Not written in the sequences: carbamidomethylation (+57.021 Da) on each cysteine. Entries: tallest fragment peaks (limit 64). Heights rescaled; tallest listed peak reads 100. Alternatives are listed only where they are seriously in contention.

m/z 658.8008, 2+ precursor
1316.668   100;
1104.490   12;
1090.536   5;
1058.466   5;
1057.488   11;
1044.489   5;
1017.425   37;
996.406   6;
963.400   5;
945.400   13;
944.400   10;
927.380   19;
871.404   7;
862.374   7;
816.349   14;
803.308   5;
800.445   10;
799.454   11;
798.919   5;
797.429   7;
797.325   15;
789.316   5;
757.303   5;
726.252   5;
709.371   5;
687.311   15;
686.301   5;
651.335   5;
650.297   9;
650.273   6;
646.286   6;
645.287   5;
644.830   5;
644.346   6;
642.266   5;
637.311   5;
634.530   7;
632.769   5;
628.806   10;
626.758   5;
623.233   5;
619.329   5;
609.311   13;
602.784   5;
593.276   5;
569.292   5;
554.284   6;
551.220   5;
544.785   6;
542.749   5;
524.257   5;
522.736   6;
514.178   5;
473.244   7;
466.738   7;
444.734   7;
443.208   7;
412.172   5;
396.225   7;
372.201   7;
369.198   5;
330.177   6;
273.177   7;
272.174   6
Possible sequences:
#1 VCLQEGDENPR (good)
Mods: only the fixed ones
Calculated monoisotopic mass: 1315.5827 Da
Error: +3.3 ppm
Precursor neutral mass: 1315.587 Da
Order not fixed by the main ion series: V1-C2, E5-G6, D7-N9, P10-R11
Peaks accounted for: 272.174 y2, 650.297 precursor-17^2, 687.311 b6, 816.349 y7, 927.380 y8-17, 944.400 y8, 1057.488 y9

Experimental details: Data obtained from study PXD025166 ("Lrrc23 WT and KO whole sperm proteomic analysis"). This one is from Mus musculus. Experimental condition: material: sperm; genotype: wild type; extract: urea lysate, trypsin digest. Enzyme: trypsin. Spectra from timsTOF Pro.